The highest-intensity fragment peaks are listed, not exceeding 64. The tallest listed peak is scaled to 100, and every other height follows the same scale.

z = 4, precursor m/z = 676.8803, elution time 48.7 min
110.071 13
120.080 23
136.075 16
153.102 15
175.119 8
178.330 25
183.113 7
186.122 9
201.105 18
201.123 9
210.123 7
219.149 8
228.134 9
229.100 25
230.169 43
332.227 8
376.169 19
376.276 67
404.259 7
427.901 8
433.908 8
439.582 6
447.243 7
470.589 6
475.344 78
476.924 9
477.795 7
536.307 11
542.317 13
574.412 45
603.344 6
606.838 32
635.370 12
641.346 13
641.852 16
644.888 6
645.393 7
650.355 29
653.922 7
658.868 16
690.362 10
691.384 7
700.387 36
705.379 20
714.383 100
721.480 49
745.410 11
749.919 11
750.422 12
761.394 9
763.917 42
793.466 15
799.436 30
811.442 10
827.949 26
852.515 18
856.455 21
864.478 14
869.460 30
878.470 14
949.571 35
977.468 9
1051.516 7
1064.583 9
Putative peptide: (tmt)-KRGHVFEESQVAGTPMFVVK(tmt)
Confidence in the match: low, 50%
Other possibilities: K(tmt)RGHVFEESQVAGTPMFVVK(tmt) - low, 50%
The site of the modification is ambiguous.
From protein: Elongation factor 2 (EEF2, P13639); Location: 766-785; Species: Homo sapiens; Precursor neutral mass: 2703.492 Da
Annotated peaks under the best match: 376.276 is y1, 475.344 is y2, 574.412 is y3, 721.480 is y4, 852.515 is y5, 949.571 is y6, 811.442 is y13²⁺, 404.259 is b5²⁺, 477.795 is b6²⁺, 542.317 is b7²⁺, 606.838 is b8²⁺, 650.355 is b9²⁺, 433.908 is b9³⁺, 714.383 is b10²⁺, 763.917 is b11²⁺, 799.436 is b12²⁺, 827.949 is b13²⁺, 878.470 is b14²⁺, 641.346 is b9-H2O²⁺, 705.379 is b10-H2O²⁺, 869.460 is b14-H2O²⁺, 201.105 is int PM-CO, 228.134 is int QV, 229.100 is int PM, 376.169 is int PMF, 110.071 is H immonium, 120.080 is F immonium, 230.169 is tag ion, 641.852 is b9-H2O²⁺ iso1

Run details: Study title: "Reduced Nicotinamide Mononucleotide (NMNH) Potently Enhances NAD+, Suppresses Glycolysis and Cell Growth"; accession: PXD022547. Sampled organism(s): Homo sapiens. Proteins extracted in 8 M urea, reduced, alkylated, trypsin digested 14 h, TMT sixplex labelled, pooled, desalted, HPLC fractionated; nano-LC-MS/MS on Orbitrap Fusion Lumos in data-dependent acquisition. Sample details: material: cultured cells. Protease: trypsin. These are HCD spectra acquired on Orbitrap Fusion Lumos.